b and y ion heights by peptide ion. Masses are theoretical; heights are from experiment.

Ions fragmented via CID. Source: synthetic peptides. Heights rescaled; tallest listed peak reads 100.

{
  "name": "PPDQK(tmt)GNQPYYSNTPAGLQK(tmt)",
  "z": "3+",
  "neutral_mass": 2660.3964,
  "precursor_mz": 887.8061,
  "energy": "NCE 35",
  "ms2": [[376.276, 18, "y1"], [421.768, 6, "y6^2+"], [504.334, 6, "y2"], [547.793, 12, "b8^2+"], [617.418, 12, "y3"], [674.440, 18, "y4"], [677.851, 12, "b10^2+"], [745.477, 18, "y5"], [759.383, 18, "b11^2+"], [784.420, 12, "y12^2+"], [795.456, 12, "b5"], [802.899, 24, "b12^2+"], [842.530, 71, "y6"], [848.449, 12, "y13^2+"], [852.478, 100, "b6"], [859.920, 71, "b13^2+"], [910.444, 18, "b14^2+"], [943.577, 12, "y7"], [966.521, 6, "b7"], [1023.000, 12, "b17^2+"], [1057.620, 12, "y8"], [1094.579, 18, "b8"], [1143.571, 18, "b19^2+"], [1144.652, 24, "y9"], [1176.639, 18, "y17^2+"]]
}

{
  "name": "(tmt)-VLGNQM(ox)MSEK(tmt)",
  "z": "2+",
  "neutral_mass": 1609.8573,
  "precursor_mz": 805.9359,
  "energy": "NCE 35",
  "ms2": [[329.239, 50, "b1"], [376.276, 100, "y1"], [442.323, 50, "b2"], [1106.554, 50, "b8"], [1169.549, 50, "y8"], [1282.633, 50, "y9"]]
}

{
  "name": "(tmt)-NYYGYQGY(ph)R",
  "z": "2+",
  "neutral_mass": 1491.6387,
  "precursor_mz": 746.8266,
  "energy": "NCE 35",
  "ms2": [[344.213, 67, "b1"], [383.650, 3, "y5^2+"], [412.160, 12, "y6^2+"], [418.149, 3, "y2"], [475.170, 26, "y3"], [507.276, 73, "b2"], [603.229, 3, "y4"], [670.340, 83, "b3"], [727.361, 47, "b4"], [766.292, 26, "y5"], [823.313, 100, "y6"], [890.425, 70, "b5"], [986.377, 93, "y7"], [1018.483, 86, "b6"], [1075.505, 26, "b7"], [1149.440, 61, "y8"], [1318.534, 40, "b8"]]
}

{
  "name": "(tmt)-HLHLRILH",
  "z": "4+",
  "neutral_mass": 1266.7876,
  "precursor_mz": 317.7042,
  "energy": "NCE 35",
  "ms2": [[156.077, 31, "y1"], [184.118, 23, "b1^2+"], [191.626, 1, "y3^2+"], [240.660, 3, "b2^2+"], [244.157, 1, "b4^3+"], [263.501, 40, "y6^3+"], [269.161, 5, "y2"], [269.677, 2, "y4^2+"], [296.191, 13, "b5^3+"], [301.196, 100, "y7^3+"], [309.190, 13, "b3^2+"], [326.219, 38, "y5^2+"], [333.885, 14, "b6^3+"], [365.732, 5, "b4^2+"], [367.229, 77, "b1"], [371.580, 27, "b7^3+"], [382.245, 5, "y3"], [394.748, 84, "y6^2+"], [443.782, 4, "b5^2+"], [451.290, 29, "y7^2+"], [480.313, 14, "b2"], [500.324, 7, "b6^2+"], [538.346, 4, "y4"], [651.430, 5, "y5"]]
}

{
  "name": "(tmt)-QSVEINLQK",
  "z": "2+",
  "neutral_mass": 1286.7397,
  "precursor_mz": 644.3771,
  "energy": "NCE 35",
  "ms2": [[275.171, 9, "y2"], [358.229, 20, "b1"], [372.716, 2, "y6^2+"], [388.255, 11, "y3"], [445.261, 12, "b2"], [465.766, 4, "y8^2+"], [502.298, 16, "y4"], [544.329, 24, "b3"], [615.382, 27, "y5"], [673.372, 100, "b4"], [744.425, 7, "y6"], [786.456, 55, "b5"], [843.493, 5, "y7"], [900.499, 86, "b6"], [930.525, 16, "y8"], [1013.583, 76, "b7"], [1141.641, 52, "b8"]]
}

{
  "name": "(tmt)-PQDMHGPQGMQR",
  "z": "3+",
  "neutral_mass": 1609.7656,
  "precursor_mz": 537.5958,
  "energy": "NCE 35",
  "ms2": [[175.119, 10, "y1"], [246.123, 14, "y4^2+"], [303.178, 4, "y2"], [327.223, 1, "b1"], [358.679, 9, "y6^2+"], [387.190, 13, "y7^2+"], [419.708, 21, "b5^2+"], [434.218, 6, "y3"], [448.218, 29, "b6^2+"], [455.282, 22, "b2"], [491.239, 19, "y4"], [496.745, 6, "b7^2+"], [521.240, 100, "y9^2+"], [560.774, 8, "b8^2+"], [570.308, 87, "b3"], [578.753, 1, "y10^2+"], [589.285, 4, "b9^2+"], [619.298, 9, "y5"], [642.782, 1, "y11^2+"], [654.805, 4, "b10^2+"], [701.349, 32, "b4"], [716.351, 30, "y6"], [718.834, 26, "b11^2+"], [773.372, 58, "y7"], [838.408, 14, "b5"], [895.429, 5, "b6"], [910.431, 3, "y8"]]
}

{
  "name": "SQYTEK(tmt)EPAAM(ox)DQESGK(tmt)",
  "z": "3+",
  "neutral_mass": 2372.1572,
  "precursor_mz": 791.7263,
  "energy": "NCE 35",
  "ms2": [[376.276, 9, "y1"], [379.161, 4, "b3"], [433.297, 19, "y2"], [483.758, 2, "b6^2+"], [520.329, 56, "y3"], [548.280, 7, "b7^2+"], [555.769, 12, "y8^2+"], [591.287, 5, "y9^2+"], [596.806, 2, "b8^2+"], [609.251, 7, "b5"], [632.325, 12, "b9^2+"], [639.813, 100, "y10^2+"], [649.372, 30, "y4"], [667.843, 23, "b10^2+"], [704.335, 11, "y11^2+"], [741.361, 33, "b11^2+"], [777.430, 18, "y5"], [798.874, 5, "b12^2+"], [862.904, 19, "b13^2+"], [882.964, 23, "y12^2+"], [892.457, 25, "y6"], [927.425, 25, "b14^2+"], [947.485, 11, "y13^2+"], [966.509, 12, "b6"], [970.941, 16, "b15^2+"], [998.009, 18, "y14^2+"], [999.452, 5, "b16^2+"], [1039.493, 14, "y7"], [1079.541, 16, "y15^2+"], [1095.552, 44, "b7"], [1110.530, 12, "y8"], [1181.567, 4, "y9"], [1263.642, 9, "b9"], [1278.620, 14, "y10"], [1334.679, 7, "b10"], [1407.662, 4, "y11"]]
}